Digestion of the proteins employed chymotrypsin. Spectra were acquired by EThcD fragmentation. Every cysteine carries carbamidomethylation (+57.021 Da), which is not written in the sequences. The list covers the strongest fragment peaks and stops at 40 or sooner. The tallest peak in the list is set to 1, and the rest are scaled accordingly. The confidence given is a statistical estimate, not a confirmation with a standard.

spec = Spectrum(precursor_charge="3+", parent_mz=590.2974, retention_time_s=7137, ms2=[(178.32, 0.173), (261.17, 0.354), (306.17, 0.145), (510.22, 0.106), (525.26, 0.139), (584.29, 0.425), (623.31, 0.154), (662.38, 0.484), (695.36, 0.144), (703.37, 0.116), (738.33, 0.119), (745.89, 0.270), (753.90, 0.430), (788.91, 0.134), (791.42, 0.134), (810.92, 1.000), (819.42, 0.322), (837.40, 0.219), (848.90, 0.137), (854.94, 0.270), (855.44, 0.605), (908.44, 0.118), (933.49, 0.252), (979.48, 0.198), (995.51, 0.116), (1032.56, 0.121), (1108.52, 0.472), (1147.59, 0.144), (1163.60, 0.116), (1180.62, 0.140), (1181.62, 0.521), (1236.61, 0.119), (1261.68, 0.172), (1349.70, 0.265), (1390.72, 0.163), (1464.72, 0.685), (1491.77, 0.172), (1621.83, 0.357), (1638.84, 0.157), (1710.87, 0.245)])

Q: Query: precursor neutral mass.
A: 1767.870 Da [(m/z − 1.00728) × 3].

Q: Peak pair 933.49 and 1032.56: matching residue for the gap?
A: Observed 99.07, residue mass 99.07, matched to valine (V).

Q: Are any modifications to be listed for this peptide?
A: No, there is none to report.

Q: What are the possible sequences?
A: DFTELDVAAEKIDRF
Confidence in the match: secure

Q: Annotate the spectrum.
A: y10 1163.60 | y12 2+ 703.37 | y13 2+ 753.90 | z2 306.17 | z5 662.38 | z6 791.42 | z8 933.49 | z9 1032.56 | z10 1147.59 | z12 2+ 695.36 | z13 2+ 745.89 | z14 2+ 819.42 | c4 510.22 | c5 623.31 | c6 738.33 | c7 837.40 | c8 908.44 | c9 979.48 | c10 1108.52 | c11 1236.61 | c12 1349.70 | c13 1464.72 | c14 2+ 810.92 | z11+H 1261.68 | z12+H 1390.72 | z13+H 1491.77 | z14+H 1638.84 | prec-H2O 3+ 584.29

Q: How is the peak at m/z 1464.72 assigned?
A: The peak at m/z 1464.72 belongs to c13, i.e. the first 13 residues (DFTELDVAAEKID), charge 1+.

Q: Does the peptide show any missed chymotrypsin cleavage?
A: The number of missed sites is 2: after F2 and L5.

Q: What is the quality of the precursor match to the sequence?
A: The calculated value is m/z 590.2966, and the resulting error is +1.4 ppm.